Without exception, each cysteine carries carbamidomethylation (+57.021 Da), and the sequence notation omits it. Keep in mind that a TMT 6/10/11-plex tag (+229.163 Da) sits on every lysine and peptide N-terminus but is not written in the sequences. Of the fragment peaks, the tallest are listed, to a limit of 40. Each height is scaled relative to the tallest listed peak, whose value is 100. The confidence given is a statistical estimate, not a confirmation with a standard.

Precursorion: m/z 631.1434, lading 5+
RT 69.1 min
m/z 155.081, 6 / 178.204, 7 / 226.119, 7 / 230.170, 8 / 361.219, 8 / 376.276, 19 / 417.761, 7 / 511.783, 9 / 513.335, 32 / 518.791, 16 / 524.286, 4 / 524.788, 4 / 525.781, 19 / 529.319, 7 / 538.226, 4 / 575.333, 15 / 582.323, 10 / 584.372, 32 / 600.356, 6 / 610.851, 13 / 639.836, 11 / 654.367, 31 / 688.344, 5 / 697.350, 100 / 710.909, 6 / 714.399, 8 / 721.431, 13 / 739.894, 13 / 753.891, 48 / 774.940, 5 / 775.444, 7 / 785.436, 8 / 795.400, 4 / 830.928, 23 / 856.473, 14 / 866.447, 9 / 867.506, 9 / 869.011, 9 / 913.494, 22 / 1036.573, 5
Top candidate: DALANAAGHLDDLPGALSALSDLHAHK
Estimated probability: 99%
Chemical formula: C132[13C]8H225N37[15N]2O43 | Calculated monoisotopic mass: 3150.6828 Da | Precursor mass error: -0.7 ppm | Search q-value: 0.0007 | Neutral mass: 3150.681 Da | Specificity: one end was not made by the enzyme | Stretches of unproven order: D1-L3, S21-D22
Fragment annotation:
| m/z | ion |
|---|---|
| 376.276 | y1 |
| 513.335 | y2 |
| 584.372 | y3 |
| 721.431 | y4 |
| 361.219 | y4^2+ |
| 417.761 | y5^2+ |
| 1036.573 | y7 |
| 518.791 | y7^2+ |
| 575.333 | y8^2+ |
| 610.851 | y9^2+ |
| 654.367 | y10^2+ |
| 710.909 | y11^2+ |
| 774.940 | y13^2+ |
| 529.319 | b3 |
| 600.356 | b4 |
| 714.399 | b5 |
| 785.436 | b6 |
| 856.473 | b7 |
| 913.494 | b8 |
| 525.781 | b9^2+ |
| 582.323 | b10^2+ |
| 639.836 | b11^2+ |
| 697.350 | b12^2+ |
| 753.891 | b13^2+ |
| 830.928 | b15^2+ |
| 866.447 | b16^2+ |
| 688.344 | b12-H2O^2+ |
| 155.081 | int PG |
| 226.119 | int PGA |
| 230.170 | cleaved tag |
| 775.444 | y13^2+ M+1 |

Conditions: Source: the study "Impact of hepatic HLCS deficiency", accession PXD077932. The sample was prepared from Mus musculus. Recorded for this sample: run type: fraction series; material: liver; genotype: Hlcs floxed; time: 24 h fasted; tmt mix: eGFP-injected control and iCre-injected Hlcs liver knockout; fraction: 9. Cleaved with trypsin. Acquisition details: instrument Orbitrap Fusion Lumos, fragmentation HCD.